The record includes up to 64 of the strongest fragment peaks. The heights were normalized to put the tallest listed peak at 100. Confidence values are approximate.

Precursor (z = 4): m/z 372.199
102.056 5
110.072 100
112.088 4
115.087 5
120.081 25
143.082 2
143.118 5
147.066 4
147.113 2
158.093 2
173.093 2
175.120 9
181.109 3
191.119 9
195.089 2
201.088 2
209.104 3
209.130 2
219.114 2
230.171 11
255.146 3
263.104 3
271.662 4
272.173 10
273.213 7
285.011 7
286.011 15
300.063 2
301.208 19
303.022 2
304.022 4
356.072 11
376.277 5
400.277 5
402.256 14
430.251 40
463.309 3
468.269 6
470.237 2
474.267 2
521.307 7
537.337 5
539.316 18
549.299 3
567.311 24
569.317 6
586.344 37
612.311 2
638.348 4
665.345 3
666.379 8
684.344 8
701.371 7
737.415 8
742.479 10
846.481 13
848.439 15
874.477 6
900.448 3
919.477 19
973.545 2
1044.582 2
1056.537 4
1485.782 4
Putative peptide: (tmt)-AEHAFDTGRPR [99%]
PTMs: a TMT 6/10/11-plex tag on the N-terminus
Monoisotopic mass: 1484.7687 Da
Intensity explained: 73%
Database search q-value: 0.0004
Observed mass: 1484.767 Da
Order taken from the database: T7-R9
Fragment assignments: 175.12 = y(1) +R; 272.17 = y(2) +P; 586.34 = y(5) +TGR; 701.37 = y(6) +D; 848.44 = y(7) +F; 919.48 = y(8) +A; 1056.54 = y(9) +H; 301.21 = b(1) +(tmt)-A; 430.25 = b(2) +E; 567.31 = b(3) +H; 638.35 = b(4) +A; 900.45 = b(6) +FD; 158.09 = y(1)-NH3; 255.15 = y(2)-NH3; 468.27 = y(4)-NH3; 569.32 = y(5)-NH3; 684.34 = y(6)-NH3; 549.30 = b(3)-H2O; 273.21 = a(1); 402.26 = a(2); 539.32 = a(3); 1485.78 = p; 181.11 = internal HA-CO; 191.12 = internal AF-CO; 209.10 = internal HA; 219.11 = internal AF; 263.10 = internal FD; 102.06 = imm. E; 110.07 = imm. H; 112.09 = imm. R-NH3; 120.08 = imm. F; 230.17 = whole tag

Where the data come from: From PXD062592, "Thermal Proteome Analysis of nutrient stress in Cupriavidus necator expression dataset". The biological material was derived from Cupriavidus necator H16. Conditions of this sample: strain: H16; material: cells. Digestion protease: trypsin. Instrument | Q Exactive. Note that fragments of known charge are reported as if singly charged.